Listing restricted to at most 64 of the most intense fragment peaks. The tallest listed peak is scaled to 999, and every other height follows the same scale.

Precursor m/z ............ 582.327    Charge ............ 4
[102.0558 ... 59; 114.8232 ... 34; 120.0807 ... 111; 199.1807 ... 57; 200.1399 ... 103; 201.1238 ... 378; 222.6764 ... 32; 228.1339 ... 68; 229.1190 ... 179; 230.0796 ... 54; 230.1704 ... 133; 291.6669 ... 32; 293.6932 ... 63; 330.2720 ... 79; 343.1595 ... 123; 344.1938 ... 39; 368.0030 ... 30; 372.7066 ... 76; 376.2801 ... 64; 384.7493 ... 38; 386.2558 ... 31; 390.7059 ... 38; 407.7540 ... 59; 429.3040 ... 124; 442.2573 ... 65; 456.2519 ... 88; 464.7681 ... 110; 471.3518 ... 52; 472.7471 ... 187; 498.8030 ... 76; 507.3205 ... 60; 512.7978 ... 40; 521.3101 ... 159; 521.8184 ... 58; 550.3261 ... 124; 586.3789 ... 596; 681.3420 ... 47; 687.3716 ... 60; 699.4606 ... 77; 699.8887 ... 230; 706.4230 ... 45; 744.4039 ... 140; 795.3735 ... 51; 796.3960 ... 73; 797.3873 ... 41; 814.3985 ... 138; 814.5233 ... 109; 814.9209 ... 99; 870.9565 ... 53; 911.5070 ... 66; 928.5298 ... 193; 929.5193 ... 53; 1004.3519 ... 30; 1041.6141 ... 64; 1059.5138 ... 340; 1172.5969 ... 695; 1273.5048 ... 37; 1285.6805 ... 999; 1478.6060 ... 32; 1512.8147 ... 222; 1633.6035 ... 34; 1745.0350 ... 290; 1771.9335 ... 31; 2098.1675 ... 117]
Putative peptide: DLK(tmt)LDNILLDAEGHC(pam)K(tmt)
Probability: 0.99
Next best: -
Theoretical neutral mass: 2325.2768 Da
Matched intensity: 75%
Backbone bonds with an ion: 13 of 15
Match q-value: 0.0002
Explained peaks: 1285.6805 [y9]; 1172.5969 [y8]; 586.3789 [b3]; 201.1238 [a2]; 1059.5138 [y7]; 699.8887 [y10^2]; 1512.8147 [y11]; 928.5298 [b6]; 472.7471 [y6^2]; 229.1190 [b2]; 521.3101 [b7^2]; 744.4039 [y4]; 230.1704 [intact tag]; 550.3261 [y2]; 343.1595 [int. LDN]; 2098.1675 [y14]; 464.7681 [b6^2]; 200.1399 [int. NI-CO]; 456.2519 [b6-NH3^2]; 699.4606 [b4]; 372.7066 [y4^2]; 228.1339 [int. NI]; 911.5070 [b6-NH3]; 1041.6141 [b7]; 376.2801 [y1]; 293.6932 [b3^2]; 687.3716 [y3]; 407.7540 [b5^2]; 102.0558 [imm(E)]; 230.0796 [int. DN]; 870.9565 [y13^2]; 471.3518 [int. LK(tmt)]; 512.7978 [b7-NH3^2]; 344.1938 [y3^2]

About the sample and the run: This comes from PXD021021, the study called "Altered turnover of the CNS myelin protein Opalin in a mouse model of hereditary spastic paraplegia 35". This one is from Mus musculus. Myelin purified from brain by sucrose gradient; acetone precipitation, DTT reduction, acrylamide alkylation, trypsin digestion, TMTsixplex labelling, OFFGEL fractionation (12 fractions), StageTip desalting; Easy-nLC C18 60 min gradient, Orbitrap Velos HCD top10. Conditions of this sample: material: brain myelin; mixed conditions: wild type and FA2H knockout at 6, 13 and 17 months. Protease used: trypsin. The instrument used was LTQ Orbitrap Velos. Multiply charged fragments may be listed at their singly charged m/z, since the data were charge-deconvoluted.